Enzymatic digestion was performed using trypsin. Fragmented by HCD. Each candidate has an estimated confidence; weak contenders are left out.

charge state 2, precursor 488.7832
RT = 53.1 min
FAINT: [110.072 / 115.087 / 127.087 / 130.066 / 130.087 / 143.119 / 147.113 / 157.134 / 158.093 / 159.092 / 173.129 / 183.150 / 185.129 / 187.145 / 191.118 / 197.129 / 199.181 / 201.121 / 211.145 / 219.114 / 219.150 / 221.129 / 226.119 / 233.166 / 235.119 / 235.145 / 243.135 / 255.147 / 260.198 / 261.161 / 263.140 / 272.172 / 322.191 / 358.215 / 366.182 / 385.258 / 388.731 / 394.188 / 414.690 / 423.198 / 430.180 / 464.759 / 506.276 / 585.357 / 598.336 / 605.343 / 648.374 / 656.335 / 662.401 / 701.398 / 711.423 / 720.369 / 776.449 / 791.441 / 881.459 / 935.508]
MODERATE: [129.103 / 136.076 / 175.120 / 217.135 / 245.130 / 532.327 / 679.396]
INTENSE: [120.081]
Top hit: LSPFFIPR
Estimated confidence: 99%
Other contenders: none
Mods: none | Monoisotopic mass: 975.5542 Da | Precursor error: -2.4 ppm | Explained intensity: 36% | Backbone bonds with an ion: 6 of 7 | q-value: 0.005 | Order taken from the database: L1-S2
Peak annotations: {"imm. F": 120.081, "y1-NH3": 158.093, "a2": 173.129, "y1": 175.120, "b2": 201.121, "y2-NH3": 255.147, "y2": 272.172, "int FIP": 358.215, "y3": 385.258, "y6²⁺": 388.731, "y4": 532.327, "y5": 679.396, "y6": 776.449}